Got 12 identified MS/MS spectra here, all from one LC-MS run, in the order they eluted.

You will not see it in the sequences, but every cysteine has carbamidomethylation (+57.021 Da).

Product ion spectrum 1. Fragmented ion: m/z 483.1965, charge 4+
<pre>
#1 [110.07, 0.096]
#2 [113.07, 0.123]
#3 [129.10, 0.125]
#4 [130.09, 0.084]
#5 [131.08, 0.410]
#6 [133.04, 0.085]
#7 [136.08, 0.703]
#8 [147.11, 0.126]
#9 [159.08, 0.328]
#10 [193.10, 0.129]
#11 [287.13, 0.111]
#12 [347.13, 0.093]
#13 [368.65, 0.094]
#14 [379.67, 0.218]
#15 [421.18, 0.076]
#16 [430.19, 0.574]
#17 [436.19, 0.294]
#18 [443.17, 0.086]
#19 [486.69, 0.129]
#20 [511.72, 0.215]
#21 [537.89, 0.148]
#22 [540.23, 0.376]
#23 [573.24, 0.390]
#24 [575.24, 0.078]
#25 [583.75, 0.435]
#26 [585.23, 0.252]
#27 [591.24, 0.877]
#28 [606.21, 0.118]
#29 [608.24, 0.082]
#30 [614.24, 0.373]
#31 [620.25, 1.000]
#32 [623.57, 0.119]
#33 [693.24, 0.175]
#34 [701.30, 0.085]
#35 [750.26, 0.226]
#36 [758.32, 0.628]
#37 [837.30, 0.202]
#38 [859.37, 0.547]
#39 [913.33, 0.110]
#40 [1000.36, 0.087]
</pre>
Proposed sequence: ASCRCESGYTGQHCEK [99%]
Fragment assignments:
110.07 Imm-H
129.10 y1-H2O
130.09 y1-NH3
131.08 a2
133.04 Imm-C(cam)
136.08 Imm-Y
147.11 y1
159.08 b2
287.13 y4^2
379.67 y6^2
421.18 y7-H2O^2
430.19 y7^2
436.19 y3
511.72 y8^2
537.89 y13^3
540.23 y9^2
573.24 y4
575.24 y10-NH3^2
583.75 y10^2
591.24 y14^3
606.21 int CRCE
620.25 y15^3
701.30 y5
758.32 y6
859.37 y7

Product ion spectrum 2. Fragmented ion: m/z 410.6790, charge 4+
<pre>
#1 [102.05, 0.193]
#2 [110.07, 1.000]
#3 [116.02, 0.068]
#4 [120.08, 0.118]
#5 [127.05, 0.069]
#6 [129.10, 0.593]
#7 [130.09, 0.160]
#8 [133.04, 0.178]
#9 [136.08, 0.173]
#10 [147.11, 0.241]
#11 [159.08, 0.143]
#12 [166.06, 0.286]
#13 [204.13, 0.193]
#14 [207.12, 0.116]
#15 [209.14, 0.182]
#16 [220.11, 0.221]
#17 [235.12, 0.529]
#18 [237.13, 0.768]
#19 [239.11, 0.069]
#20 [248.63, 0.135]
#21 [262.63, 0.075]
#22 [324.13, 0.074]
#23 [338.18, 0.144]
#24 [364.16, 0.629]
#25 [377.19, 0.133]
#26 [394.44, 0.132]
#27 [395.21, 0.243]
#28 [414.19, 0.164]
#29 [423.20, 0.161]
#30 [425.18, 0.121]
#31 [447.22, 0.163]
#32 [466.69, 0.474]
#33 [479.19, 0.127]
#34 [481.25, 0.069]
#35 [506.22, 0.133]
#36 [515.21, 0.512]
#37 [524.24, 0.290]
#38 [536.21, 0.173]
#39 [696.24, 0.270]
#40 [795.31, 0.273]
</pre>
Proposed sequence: VHTGESPHVCGDCGK [99%]
Fragment assignments:
102.05 Imm-E
110.07 Imm-H
129.10 y1-H2O
130.09 y1-NH3
133.04 Imm-C(cam)
147.11 y1
159.08 int TG
204.13 y2
207.12 int PH-CO
209.14 a2
235.12 int PH
237.13 b2
239.11 int HT
262.63 b5^2
338.18 b3
364.16 y3
377.19 b4-H2O
395.21 b4
414.19 b8-H2O^2
423.20 b8^2
425.18 int HTGE
466.69 y8^2
479.19 y4
515.21 y9^2
524.24 b5
536.21 y5
696.24 y6
795.31 y7

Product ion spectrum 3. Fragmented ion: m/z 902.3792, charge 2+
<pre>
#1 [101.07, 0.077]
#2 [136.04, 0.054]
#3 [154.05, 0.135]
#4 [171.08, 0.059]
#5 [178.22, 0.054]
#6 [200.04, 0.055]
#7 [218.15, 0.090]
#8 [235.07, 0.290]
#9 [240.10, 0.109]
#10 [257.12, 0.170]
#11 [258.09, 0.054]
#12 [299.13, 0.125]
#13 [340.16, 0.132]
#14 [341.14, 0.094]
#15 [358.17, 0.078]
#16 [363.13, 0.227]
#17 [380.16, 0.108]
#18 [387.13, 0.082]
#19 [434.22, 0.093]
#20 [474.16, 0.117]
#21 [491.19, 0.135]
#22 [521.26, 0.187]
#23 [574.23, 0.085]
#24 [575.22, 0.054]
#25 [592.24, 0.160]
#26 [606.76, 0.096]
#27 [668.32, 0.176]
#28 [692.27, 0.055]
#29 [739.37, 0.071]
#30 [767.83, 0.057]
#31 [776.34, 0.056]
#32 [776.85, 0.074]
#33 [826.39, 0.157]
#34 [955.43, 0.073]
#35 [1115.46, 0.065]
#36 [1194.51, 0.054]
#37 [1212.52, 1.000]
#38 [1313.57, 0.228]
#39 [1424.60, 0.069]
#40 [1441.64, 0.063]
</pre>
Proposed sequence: SM(ox)QQTPCESAFSSEAK [99%]
Fragment assignments:
101.07 Imm-Q
171.08 b2-CH4SO
218.15 y2
235.07 b2
257.12 int QQ
258.09 int PC
299.13 b3-CH4SO
340.16 int QQT-H2O
358.17 int QQT
363.13 b3
387.13 int PCE
434.22 y4
474.16 b4-NH3
491.19 b4
521.26 y5
574.23 b5-H2O
592.24 b5
606.76 y11^2
668.32 y6
692.27 int PCESAF
776.34 y14-H2O^2
776.85 y14-H2O^2 iso1
826.39 y8
955.43 y9
1115.46 y10
1194.51 y11-H2O
1212.52 y11
1313.57 y12
1424.60 y13-NH3

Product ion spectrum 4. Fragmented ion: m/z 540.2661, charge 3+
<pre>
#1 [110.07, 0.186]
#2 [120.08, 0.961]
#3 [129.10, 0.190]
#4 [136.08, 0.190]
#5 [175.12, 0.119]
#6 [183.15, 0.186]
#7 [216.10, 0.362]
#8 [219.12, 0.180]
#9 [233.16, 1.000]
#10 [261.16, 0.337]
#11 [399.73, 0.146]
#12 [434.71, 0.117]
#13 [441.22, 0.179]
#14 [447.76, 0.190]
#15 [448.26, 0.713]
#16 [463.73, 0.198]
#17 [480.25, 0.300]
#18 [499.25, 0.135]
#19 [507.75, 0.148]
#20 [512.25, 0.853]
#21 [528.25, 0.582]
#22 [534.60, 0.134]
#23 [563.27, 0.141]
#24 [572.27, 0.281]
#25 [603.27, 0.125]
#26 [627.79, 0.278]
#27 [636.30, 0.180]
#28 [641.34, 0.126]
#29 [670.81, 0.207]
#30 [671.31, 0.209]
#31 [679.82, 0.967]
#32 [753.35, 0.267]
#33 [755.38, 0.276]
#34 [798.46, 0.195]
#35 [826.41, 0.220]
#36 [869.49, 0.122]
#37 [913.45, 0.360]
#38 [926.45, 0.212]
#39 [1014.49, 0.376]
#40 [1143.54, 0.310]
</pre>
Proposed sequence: LFSQETSANISHER [99%]
Fragment assignments:
110.07 Imm-H
120.08 Imm-F
175.12 y1
216.10 int SQ
233.16 a2
261.16 b2
441.22 y3
507.75 y9^2
528.25 y4
563.27 y10-H2O^2
572.27 y10^2
627.79 y11-NH3^2
636.30 y11^2
641.34 y5
679.82 y12^2
753.35 y13^2
755.38 y6
826.41 y7
913.45 y8
1014.49 y9
1143.54 y10

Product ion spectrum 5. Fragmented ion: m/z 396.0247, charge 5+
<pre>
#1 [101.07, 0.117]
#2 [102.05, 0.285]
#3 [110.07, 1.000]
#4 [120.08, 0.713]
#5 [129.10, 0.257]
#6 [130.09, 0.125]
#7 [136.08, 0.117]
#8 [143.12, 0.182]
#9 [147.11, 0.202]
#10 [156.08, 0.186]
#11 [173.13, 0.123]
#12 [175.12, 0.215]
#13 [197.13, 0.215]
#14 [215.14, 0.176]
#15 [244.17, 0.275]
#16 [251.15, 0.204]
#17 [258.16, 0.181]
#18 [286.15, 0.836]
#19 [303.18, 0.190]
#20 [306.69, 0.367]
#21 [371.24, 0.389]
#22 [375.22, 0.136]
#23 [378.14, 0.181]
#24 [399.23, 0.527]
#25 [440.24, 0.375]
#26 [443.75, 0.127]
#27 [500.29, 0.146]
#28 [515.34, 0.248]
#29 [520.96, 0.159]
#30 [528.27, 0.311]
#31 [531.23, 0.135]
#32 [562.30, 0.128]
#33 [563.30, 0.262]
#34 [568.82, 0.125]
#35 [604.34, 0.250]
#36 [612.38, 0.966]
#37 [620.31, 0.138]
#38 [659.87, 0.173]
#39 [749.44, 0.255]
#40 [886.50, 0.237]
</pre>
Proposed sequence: REIEIQAHLHHPNILR [99%]
Fragment assignments:
101.07 Imm-Q
102.05 Imm-E
110.07 Imm-H
175.12 y1
251.15 int HL
258.16 a2
286.15 b2
306.69 y5^2
371.24 a3
375.22 y6^2
399.23 b3
443.75 y7^2
500.29 y8^2
528.27 b4
568.82 y9^2
604.34 y10^2
612.38 y5
749.44 y6
886.50 y7

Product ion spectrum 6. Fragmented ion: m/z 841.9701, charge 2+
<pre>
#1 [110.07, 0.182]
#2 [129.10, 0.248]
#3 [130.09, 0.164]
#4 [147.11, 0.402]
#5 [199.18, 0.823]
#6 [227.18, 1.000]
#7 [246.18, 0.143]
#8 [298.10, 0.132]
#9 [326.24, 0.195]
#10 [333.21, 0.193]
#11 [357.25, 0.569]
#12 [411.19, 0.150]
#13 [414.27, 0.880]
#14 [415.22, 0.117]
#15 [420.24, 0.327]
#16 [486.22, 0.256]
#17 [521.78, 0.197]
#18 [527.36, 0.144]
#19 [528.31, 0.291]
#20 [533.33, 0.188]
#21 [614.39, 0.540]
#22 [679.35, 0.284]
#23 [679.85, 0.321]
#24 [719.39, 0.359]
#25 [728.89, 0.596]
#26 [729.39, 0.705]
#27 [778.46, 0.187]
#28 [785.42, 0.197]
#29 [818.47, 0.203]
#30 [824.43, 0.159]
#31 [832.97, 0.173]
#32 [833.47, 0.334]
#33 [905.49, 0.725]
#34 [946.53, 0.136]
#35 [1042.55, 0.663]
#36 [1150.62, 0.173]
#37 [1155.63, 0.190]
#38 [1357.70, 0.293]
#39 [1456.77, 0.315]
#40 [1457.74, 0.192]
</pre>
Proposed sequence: IIVSDLHSVGEISSVK [99%]
Fragment assignments:
110.07 Imm-H
129.10 y1-H2O
130.09 y1-NH3
147.11 y1
199.18 a2
227.18 b2
246.18 y2
326.24 b3
333.21 y3
415.22 int IVSD
420.24 y4
521.78 y10^2
528.31 b5
533.33 y5
679.35 y13^2
679.85 y13^2 iso1
719.39 y7
728.89 y14^2
729.39 y14^2 iso1
785.42 y15^2
832.97 parent-H2O^2
833.47 parent-H2O^2 iso1
905.49 y9
946.53 b9-H2O
1042.55 y10
1150.62 b11
1155.63 y11
1357.70 y13
1456.77 y14

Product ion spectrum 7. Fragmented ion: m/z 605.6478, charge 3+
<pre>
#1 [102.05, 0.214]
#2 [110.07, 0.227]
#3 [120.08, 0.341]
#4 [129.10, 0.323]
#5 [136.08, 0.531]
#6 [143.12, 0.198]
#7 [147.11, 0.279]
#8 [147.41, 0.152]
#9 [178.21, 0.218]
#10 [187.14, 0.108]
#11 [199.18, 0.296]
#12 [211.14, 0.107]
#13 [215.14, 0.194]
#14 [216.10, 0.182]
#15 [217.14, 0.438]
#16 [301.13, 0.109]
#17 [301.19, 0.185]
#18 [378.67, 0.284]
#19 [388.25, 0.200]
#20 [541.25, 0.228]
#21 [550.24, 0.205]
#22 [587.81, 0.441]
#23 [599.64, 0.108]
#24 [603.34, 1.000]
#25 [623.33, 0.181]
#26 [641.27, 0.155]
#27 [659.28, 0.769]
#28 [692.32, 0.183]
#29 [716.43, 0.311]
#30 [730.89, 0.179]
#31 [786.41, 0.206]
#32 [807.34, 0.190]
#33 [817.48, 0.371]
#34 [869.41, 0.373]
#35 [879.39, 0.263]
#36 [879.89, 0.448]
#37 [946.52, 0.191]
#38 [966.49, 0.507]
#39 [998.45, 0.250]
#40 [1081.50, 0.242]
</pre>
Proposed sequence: YHEATGPLETISQLQK [99%]
Fragment assignments:
102.05 Imm-E
110.07 Imm-H
129.10 y1-H2O
136.08 Imm-Y
147.11 y1
187.14 int TI-CO
211.14 int PL
215.14 int TI
216.10 int SQ
301.13 b2
378.67 b7^2
388.25 y3
541.25 b10-H2O^2
599.64 parent-H2O^3
603.34 y5
641.27 b6-H2O
659.28 b6
716.43 y6
817.48 y7
869.41 b8
946.52 y8
998.45 b9
1081.50 b10-H2O

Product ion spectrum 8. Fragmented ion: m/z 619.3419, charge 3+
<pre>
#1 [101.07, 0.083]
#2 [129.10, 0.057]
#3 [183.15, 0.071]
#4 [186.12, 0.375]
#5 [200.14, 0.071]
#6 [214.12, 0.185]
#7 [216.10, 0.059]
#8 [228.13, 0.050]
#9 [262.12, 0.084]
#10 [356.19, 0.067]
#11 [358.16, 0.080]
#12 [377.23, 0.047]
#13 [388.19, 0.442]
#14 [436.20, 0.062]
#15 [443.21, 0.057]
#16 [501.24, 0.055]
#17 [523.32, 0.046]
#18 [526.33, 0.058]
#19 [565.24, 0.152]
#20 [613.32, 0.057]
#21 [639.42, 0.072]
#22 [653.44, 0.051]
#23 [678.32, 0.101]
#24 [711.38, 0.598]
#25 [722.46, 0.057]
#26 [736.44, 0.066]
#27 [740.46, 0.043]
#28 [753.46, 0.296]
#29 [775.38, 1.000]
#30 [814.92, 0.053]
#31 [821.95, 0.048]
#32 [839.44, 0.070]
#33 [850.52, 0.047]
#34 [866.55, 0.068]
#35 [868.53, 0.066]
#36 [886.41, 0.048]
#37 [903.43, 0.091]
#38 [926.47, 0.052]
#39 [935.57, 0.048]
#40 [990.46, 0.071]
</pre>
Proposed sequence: NVAKLLNISQPLENM(ox)R [99%]
Fragment assignments:
101.07 Imm-Q
186.12 a2
200.14 int AK
214.12 b2
216.10 int SQ
228.13 int LN
356.19 y6-CH4SO^2
377.23 b7^2
388.19 y6^2
436.20 y3
443.21 y7-H2O^2
501.24 y4-CH4SO
526.33 b5
565.24 y4
639.42 b6
678.32 y5
711.38 y6-CH4SO
736.44 b7-NH3
753.46 b7
775.38 y6
821.95 y14^2
839.44 y7-CH4SO
866.55 b8
886.41 y7-NH3
903.43 y7
926.47 y8-CH4SO
935.57 b9-H2O
990.46 y8

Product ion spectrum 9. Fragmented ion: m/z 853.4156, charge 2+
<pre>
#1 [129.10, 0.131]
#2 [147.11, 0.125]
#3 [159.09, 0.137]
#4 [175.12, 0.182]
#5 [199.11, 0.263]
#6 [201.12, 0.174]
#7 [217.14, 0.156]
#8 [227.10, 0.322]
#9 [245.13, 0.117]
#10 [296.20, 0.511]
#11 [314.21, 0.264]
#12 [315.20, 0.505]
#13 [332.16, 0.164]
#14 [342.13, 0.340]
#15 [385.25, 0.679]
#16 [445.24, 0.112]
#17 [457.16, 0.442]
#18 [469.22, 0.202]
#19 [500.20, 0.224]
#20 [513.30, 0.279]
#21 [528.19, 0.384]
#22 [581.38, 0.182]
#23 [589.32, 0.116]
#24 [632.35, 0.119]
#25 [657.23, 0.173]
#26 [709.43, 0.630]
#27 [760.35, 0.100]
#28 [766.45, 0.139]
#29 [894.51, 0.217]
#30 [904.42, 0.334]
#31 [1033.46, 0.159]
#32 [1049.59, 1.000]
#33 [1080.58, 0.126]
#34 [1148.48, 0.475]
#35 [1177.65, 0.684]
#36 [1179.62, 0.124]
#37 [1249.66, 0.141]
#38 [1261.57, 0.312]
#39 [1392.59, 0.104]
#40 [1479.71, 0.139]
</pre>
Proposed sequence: LSLMLDEGSSCPTPAK [90%]
Fragment assignments:
129.10 y1-H2O
147.11 y1
201.12 b2
296.20 b3-H2O
314.21 b3
315.20 y3
332.16 int SLM
445.24 b4
513.30 y5
760.35 y7
904.42 y9
1033.46 b10
1148.48 y11
1261.57 y12
1392.59 y13

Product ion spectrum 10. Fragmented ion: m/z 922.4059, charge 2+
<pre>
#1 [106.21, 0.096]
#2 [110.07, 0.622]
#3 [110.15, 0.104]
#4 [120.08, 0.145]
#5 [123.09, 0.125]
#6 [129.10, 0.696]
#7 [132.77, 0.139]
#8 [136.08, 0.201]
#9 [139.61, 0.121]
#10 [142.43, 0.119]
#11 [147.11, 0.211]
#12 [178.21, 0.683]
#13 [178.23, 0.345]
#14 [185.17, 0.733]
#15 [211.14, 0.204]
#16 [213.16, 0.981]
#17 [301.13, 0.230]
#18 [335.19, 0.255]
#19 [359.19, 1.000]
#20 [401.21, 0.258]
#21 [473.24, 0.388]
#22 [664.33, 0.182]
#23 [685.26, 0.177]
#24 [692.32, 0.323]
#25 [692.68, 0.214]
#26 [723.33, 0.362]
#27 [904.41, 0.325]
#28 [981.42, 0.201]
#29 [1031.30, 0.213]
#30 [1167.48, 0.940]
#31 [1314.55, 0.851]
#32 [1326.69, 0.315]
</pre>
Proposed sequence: VLADMFGEEESYNPDK [99%]
Fragment assignments:
120.08 Imm-F
129.10 y1-H2O
136.08 Imm-Y
147.11 y1
185.17 a2
213.16 b2
359.19 y3
473.24 y4
723.33 y6
981.42 y8
1167.48 y10
1314.55 y11

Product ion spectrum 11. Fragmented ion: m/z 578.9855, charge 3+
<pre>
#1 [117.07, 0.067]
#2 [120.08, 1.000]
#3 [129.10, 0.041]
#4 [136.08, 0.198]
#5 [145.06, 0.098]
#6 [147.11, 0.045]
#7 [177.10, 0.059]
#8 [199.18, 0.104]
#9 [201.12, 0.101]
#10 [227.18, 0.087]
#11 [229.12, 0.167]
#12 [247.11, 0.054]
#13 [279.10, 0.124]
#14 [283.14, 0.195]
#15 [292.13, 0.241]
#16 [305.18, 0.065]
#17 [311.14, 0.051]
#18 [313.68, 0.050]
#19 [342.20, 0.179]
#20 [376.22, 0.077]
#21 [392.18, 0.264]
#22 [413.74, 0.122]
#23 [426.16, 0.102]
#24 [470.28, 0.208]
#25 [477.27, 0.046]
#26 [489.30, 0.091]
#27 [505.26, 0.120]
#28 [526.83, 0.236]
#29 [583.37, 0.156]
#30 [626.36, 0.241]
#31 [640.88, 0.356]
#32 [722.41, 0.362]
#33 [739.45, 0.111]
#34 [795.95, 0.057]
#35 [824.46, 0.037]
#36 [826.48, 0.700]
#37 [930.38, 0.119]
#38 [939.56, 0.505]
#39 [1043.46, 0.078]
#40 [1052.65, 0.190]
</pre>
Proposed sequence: SGFYDLLISIHLASAK [99%]
Fragment assignments:
117.07 a2
120.08 Imm-F
129.10 y1-H2O
136.08 Imm-Y
145.06 b2
147.11 y1
199.18 int LL-CO
201.12 y2-NH3
227.18 int LL
229.12 int DL
279.10 int YD
283.14 int FY-CO
292.13 b3
305.18 y3
311.14 int FY
313.68 y6^2
342.20 int DLL
376.22 y4
392.18 int YDL
413.74 y8^2
426.16 int FYD
470.28 y9^2
489.30 y5
505.26 int YDLL
526.83 y10^2
583.37 y11^2
626.36 y6
640.88 y12^2
722.41 y13^2
739.45 y7
795.95 y14^2
824.46 y15^2
826.48 y8
939.56 y9
1052.65 y10

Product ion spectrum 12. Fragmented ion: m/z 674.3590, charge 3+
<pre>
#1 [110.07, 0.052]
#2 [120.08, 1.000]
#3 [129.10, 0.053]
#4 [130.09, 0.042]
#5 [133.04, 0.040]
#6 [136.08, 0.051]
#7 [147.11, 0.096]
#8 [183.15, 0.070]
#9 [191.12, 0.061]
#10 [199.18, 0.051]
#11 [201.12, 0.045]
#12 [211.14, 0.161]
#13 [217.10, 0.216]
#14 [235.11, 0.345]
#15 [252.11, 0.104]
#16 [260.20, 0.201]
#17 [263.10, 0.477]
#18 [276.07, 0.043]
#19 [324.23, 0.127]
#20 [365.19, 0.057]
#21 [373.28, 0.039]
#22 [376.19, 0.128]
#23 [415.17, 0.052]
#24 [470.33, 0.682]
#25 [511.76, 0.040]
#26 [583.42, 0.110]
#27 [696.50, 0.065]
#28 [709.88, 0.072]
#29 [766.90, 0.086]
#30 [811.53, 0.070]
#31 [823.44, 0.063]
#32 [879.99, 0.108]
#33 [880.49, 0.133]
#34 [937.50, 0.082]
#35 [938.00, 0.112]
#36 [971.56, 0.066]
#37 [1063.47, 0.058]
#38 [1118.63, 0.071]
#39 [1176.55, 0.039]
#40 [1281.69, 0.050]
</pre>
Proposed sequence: FDLINHYFCDLLPLLK [99%]
Fragment assignments:
110.07 Imm-H
120.08 Imm-F
129.10 y1-H2O
130.09 y1-NH3
133.04 Imm-C(cam)
136.08 Imm-Y
147.11 y1
183.15 int LP-CO
211.14 int LP
235.11 a2
252.11 int NH
260.20 y2
263.10 b2
276.07 int CD
324.23 int LLP
365.19 int INH
373.28 y3
376.19 b3
415.17 int NHY
470.33 y4
583.42 y5
696.50 y6
709.88 y11^2
766.90 y12^2
811.53 y7
823.44 y13^2
879.99 y14^2
880.49 y14^2 iso1
937.50 y15^2
938.00 y15^2 iso1
971.56 y8
1118.63 y9
1281.69 y10

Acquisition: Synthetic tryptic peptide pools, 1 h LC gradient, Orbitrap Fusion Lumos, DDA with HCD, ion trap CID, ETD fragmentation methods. Conditions of this sample: run type: standard; material: synthetic tryptic peptide pool. How were the ions fragmented? By HCD. The sample consists of synthetic peptides.